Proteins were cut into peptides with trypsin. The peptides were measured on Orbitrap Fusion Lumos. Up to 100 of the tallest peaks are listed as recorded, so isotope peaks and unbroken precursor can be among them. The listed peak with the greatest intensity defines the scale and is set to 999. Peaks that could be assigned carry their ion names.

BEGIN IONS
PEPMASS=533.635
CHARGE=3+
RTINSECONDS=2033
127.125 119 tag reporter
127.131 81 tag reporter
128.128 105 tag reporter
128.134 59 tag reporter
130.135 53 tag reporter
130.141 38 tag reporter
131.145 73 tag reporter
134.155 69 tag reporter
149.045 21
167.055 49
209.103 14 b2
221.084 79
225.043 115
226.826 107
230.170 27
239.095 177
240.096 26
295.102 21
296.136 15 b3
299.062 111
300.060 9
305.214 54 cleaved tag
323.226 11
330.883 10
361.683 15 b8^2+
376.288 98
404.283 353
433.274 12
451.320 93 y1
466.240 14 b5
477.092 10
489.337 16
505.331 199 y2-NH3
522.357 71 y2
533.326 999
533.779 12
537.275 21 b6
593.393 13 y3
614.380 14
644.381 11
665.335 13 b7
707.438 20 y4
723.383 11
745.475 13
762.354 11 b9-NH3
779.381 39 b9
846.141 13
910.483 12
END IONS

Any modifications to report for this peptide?
Yes. Reportable: a TMTpro tag on K14.

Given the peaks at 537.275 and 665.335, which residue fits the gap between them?
For a gap of 128.060, the match is glutamine (Q), with residue mass 128.059.

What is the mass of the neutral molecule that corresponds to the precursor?
Using (m/z − 1.00728) × 3, the mass is 1597.883 Da.

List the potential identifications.
AHSVAAQGGINAAK(+304.21), 0.99

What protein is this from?
succinate dehydrogenase (sdhA, Q6MRQ0), residues 73 to 86.

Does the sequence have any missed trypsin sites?
None.